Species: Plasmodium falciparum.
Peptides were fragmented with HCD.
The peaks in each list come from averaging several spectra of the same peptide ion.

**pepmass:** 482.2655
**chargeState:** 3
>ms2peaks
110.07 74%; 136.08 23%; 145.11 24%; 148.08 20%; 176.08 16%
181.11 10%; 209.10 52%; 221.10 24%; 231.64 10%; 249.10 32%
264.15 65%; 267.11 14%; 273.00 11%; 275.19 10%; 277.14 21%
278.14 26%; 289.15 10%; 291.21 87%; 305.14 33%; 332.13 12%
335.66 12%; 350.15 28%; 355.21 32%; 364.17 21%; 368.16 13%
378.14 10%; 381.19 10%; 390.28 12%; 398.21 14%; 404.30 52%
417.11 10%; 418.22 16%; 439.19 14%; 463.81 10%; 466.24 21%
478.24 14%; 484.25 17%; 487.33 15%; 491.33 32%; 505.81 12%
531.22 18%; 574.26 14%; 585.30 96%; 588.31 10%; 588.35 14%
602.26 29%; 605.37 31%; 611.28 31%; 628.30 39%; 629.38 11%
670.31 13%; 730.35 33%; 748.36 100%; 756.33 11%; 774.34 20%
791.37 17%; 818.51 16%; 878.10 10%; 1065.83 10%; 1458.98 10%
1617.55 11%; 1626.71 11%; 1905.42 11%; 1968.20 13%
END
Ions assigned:
110.07 imm. H
145.11 tag ion
277.14 a1
278.14 b3++
291.21 y1
305.14 b1
335.66 b4++
364.17 b5++
404.30 y2
418.22 b2
491.33 y3
588.35 y4-NH3
605.37 y4
670.31 b4
Proposed peptides:
  (+144.10)-C(+57.02)IHDGINSIK(+144.10) (99%)
PTMs: an iTRAQ 4-plex tag on the N-terminus, carbamidomethylation on C1 and an iTRAQ 4-plex tag on K10
Chemical formula: C56[13C]6H105N17[15N]2O18S
Monoisotopic mass: 1443.7748 Da
Intensity explained: 30%
Backbone bonds with an ion: 9 of 9